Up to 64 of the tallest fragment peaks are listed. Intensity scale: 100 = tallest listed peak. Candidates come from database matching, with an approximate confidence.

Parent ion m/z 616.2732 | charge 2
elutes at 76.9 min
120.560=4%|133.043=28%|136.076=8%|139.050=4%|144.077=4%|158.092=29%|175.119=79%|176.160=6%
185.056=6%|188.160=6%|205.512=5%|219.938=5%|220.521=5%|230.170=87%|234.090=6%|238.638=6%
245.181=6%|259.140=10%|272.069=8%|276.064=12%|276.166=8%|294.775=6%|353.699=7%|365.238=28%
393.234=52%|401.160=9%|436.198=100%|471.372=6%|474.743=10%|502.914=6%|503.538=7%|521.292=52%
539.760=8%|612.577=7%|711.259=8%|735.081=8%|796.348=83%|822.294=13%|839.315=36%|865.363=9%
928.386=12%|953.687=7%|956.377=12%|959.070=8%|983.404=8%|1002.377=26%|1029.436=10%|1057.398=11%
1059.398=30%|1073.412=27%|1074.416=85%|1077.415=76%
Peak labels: y_1 +R = 175.119; y_2 +T = 276.166; y_3 +C[Carbamidomethyl] = 436.198; y_5 +C[Carbamidomethyl]D = 711.259; y_6 +Q = 839.315; b_1 +[TMT6plex]-Y = 393.234; b_2 +Q = 521.292; b_4 +C[Carbamidomethyl]D = 796.348; b_5 +C[Carbamidomethyl] = 956.377; y_1-NH3 = 158.092; y_2-NH3 = 259.140; y_6-NH3 = 822.294; a_1 = 365.238; a_5 = 928.386; int(C[Carbamidomethyl]D) = 276.064; imm(C(cam)) = 133.043; imm(Y) = 136.076; tag ion = 230.170
Candidates:
* [TMT6plex]-YQC[Carbamidomethyl]DC[Carbamidomethyl]TR	0.98
Calculated mass: 1230.5324 Da
Explained intensity: 60%
Bond coverage: 5 of 6
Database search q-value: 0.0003
Protein match: Prostaglandin G/H synthase 1 (PTGS1, P23219)
Residues: 54-60
Protein's organism: Homo sapiens
Observed mass: 1230.532 Da
Order not shown by the fragments: C3-D4

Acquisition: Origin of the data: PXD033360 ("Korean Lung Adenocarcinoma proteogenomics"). The sample material stems from Homo sapiens. Experimental condition: material: lung tissue; clinical group: never-smoker lung adenocarcinoma without EGFR or ALK alteration; extract: tryptic peptides, high-pH reversed-phase fraction, global proteome; fraction: 21. The proteins were cleaved with trypsin. Note that the data were acquired on Q Exactive with HCD fragmentation.